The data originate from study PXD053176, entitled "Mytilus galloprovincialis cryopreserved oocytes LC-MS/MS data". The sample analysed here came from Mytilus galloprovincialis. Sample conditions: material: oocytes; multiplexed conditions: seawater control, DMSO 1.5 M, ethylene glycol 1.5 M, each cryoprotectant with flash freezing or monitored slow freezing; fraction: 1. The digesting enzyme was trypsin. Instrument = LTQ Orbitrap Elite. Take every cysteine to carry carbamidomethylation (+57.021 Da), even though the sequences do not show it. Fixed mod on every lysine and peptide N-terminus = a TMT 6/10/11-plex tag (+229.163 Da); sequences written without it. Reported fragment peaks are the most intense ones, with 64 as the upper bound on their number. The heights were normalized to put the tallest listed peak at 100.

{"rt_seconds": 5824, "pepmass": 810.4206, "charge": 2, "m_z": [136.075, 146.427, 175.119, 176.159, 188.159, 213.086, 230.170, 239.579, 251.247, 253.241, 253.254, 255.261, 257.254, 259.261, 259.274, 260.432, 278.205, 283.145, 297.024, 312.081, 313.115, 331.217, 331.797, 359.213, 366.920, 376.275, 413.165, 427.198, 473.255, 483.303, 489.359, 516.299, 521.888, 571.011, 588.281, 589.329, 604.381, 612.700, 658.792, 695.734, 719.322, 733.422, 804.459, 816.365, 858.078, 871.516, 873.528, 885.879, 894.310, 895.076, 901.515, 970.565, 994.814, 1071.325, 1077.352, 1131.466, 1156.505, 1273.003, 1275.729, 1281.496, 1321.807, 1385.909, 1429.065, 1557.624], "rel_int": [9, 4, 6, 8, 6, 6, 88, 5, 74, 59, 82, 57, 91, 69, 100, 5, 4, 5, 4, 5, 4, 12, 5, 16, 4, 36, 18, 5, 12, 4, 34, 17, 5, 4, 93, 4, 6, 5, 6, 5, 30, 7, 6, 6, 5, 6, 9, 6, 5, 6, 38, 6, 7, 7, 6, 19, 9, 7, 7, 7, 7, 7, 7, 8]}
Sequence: ENDMPAEDIK
Reliability: 0.99
Monoisotopic mass: 1618.8278 Da
Intensity explained: 35%
Cleavages seen: 9 of 9
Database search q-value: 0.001
Species: Mytilus galloprovincialis
Precursor neutral mass: 1618.827 Da
Stretches of unproven order: none
Ions assigned: 230.17 = tag ion, 331.22 = a1, 359.21 = b1, 376.28 = y1, 413.17 = PAED internal, 473.26 = b2, 489.36 = y2, 588.28 = b3, 604.38 = y3, 719.32 = b4, 733.42 = y4, 804.46 = y5, 816.37 = b5, 901.52 = y6, 1131.47 = b8